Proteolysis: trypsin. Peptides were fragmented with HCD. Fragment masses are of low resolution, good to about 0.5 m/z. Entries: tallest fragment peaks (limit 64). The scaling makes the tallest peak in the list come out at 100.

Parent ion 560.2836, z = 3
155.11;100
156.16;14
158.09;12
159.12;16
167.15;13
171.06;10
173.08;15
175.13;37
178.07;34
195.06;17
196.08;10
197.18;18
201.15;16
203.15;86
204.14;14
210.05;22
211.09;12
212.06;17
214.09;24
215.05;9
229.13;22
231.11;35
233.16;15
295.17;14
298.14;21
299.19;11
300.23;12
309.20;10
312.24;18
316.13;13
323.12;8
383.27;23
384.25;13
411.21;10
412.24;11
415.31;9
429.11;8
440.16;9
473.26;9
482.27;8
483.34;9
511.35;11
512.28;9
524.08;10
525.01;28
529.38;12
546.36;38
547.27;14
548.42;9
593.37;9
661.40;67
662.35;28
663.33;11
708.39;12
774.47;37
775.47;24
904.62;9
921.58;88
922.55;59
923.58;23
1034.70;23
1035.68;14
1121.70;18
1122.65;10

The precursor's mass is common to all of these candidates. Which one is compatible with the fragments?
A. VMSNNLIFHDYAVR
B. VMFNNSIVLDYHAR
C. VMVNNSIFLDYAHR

Choice C (VMVNNSIFLDYAHR). How many b and y ions match? 5 for A, 6 for B and 11 for C.

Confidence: very strong
Peak labels:
175.13,y1
203.15,a2
231.11,b2
312.24,y2
383.27,y3
546.36,y4
547.27,y4 13C
661.40,y5
662.35,y5 13C
774.47,y6
775.47,y6 13C
921.58,y7
922.55,y7 13C
1034.70,y8
1035.68,y8 13C
1121.70,y9
1122.65,y9 13C